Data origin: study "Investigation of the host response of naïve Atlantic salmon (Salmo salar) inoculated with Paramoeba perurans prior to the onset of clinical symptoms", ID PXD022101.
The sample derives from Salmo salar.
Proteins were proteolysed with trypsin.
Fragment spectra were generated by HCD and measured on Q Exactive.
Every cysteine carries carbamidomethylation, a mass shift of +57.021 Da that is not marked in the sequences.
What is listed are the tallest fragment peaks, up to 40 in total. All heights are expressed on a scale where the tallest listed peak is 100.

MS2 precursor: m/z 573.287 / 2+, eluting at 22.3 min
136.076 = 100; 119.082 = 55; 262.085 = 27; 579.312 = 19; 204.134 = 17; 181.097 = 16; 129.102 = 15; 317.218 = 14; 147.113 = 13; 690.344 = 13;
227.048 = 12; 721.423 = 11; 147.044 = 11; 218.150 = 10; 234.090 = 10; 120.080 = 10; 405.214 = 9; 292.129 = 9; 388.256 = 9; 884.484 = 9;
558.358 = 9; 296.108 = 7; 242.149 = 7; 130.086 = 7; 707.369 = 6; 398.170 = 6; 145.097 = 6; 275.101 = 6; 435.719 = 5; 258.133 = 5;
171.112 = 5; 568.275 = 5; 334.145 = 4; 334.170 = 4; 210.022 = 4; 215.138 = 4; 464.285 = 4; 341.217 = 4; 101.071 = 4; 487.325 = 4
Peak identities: 147.113 -> y1 | 218.150 -> y2 | 317.218 -> y3 | 388.256 -> y4 | 487.325 -> y5 | 558.358 -> y6 | 721.423 -> y7 | 884.484 -> y8 | 262.085 -> b2 | 129.102 -> y1-H2O | 130.086 -> y1-NH3 | 234.090 -> a2 | 171.112 -> int AV | 242.149 -> int AVA | 341.217 -> int AVAV | 398.170 -> int YYA | 405.214 -> int YAVA | 136.076 -> Imm-Y
Peptide matches:
  TCYYAVAVAK (99%)
Modified residues: only the fixed ones; Chemical formula: C52H80N12O15S; Monoisotopic mass: 1144.5587 Da; Bond coverage: 8 of 9; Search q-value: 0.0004; Measured neutral mass: 1144.559 Da